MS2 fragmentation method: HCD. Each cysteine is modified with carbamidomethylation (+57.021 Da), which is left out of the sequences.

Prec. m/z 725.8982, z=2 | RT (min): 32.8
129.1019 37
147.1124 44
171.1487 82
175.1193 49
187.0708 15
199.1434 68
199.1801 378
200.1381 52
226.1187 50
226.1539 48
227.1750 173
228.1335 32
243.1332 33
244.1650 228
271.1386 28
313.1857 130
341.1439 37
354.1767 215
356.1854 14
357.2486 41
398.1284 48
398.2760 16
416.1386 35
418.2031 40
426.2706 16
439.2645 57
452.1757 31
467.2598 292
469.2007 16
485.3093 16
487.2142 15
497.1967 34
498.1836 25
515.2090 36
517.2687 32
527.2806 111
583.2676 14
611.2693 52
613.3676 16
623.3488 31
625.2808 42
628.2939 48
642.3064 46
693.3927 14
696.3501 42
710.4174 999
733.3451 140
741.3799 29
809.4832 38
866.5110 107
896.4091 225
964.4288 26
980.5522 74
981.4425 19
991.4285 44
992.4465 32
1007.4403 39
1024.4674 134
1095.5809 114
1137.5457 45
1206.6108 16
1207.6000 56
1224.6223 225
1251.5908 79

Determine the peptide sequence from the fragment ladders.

The uncharged mass of the precursor at m/z 725.8982 (2+) is 1449.782 Da.

The y series is read from the C-terminus and starts from water plus a proton (19.018):
y1 147.1124: +128.0946 = K
y2 244.1650: +97.0526 = P
y3 357.2486: +113.0836 = L/I
y4 485.3093: +128.0607 = Q
y5 613.3676: +128.0583 = Q
y6 710.4174: +97.0498 = P
y7 809.4832: +99.0658 = V
y8 866.5110: +57.0278 = G
y9 980.5522: +114.0412 = N
y10 1095.5809: +115.0287 = D
y11 1224.6223: +129.0414 = E
Gap between the last y ion and the whole peptide (MH+): 226.17 = perhaps L/I + L/I

b ions: N-terminus first, starting mass one proton (1.007):
b2 227.1750: +226.1677 = perhaps L/I + L/I
b 642.3064: +415.1314 = a stretch that the mass alone does not identify
b 741.3799: +99.0735 = V

Partial sequence: [226.1677 Da]EDNGVPQQLPK. I and L are not distinguished.

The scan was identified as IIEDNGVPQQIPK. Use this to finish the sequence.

II weighs 226.168, for the gap of 226.1677.
Total: 1449.783 Da calculated, 1449.782 Da from the precursor.

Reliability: 0.99
Fragment assignments: [(147.11, "y1"), (244.17, "y2"), (357.25, "y3"), (485.31, "y4"), (613.37, "y5"), (710.42, "y6"), (809.48, "y7"), (866.51, "y8"), (980.55, "y9"), (1095.58, "y10"), (1224.62, "y11"), (227.18, "b2"), (642.31, "b6"), (741.38, "b7"), (129.10, "y1-H2O"), (226.15, "y2-H2O"), (693.39, "y6-NH3"), (1206.61, "y11-H2O"), (1207.60, "y11-NH3"), (625.28, "b6-NH3"), (199.18, "a2"), (226.12, "PQ internal"), (243.13, "IE internal"), (271.14, "NGV internal"), (354.18, "PQQ internal"), (416.14, "EDNG internal"), (467.26, "PQQI internal")]